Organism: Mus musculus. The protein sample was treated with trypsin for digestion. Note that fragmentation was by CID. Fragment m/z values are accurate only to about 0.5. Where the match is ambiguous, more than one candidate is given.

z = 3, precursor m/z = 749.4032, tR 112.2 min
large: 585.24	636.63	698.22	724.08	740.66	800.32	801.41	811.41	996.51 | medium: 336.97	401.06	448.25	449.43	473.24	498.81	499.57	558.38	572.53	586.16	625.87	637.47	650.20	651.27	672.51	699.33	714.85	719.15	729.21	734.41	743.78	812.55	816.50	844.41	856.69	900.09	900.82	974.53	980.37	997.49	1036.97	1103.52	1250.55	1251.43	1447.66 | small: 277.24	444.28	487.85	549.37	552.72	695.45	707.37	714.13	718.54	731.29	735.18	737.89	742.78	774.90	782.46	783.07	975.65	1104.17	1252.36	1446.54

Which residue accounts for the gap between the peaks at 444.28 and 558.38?
Delta = 114.10; match: asparagine (N) (residue mass 114.04).

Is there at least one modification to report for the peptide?
Yes. Modification list: a TMT 6/10/11-plex tag on the N-terminus and carbamidomethylation on C14.

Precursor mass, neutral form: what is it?
The neutral mass is 2245.188 Da, from (m/z − 1.00728) × 3.

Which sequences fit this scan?
  [TMT6plex]-TLNNQPVFEYILHC[Carbamidomethyl]LR: confident, 99%

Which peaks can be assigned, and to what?
444.28 (b2); 448.25 (y3); 487.85 (y7++); 552.72 (y8++); 558.38 (b3); 572.53 (b8++); 585.24 (y4); 586.16 (y4 iso1); 625.87 (y9++); 636.63 (b9++); 698.22 (y5); 699.33 (y5 iso1); 714.85 (y11-H2O++); 718.54 (b10++); 724.08 (y11++); 774.90 (b11++); 782.46 (b5-H2O); 800.32 (b5); 801.41 (b5 iso1); 811.41 (y6); 812.55 (y6 iso1); 900.09 (b13++); 974.53 (y7); 975.65 (y7 iso1); 996.51 (b7); 997.49 (b7 iso1); 1036.97 (b15++); 1103.52 (y8); 1250.55 (y9); 1251.43 (y9 iso1)

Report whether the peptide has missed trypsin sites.
Zero.

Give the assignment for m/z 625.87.
The ion at m/z 625.87 is y9++, corresponding to the last 9 residues (FEYILHCLR), charge 2+.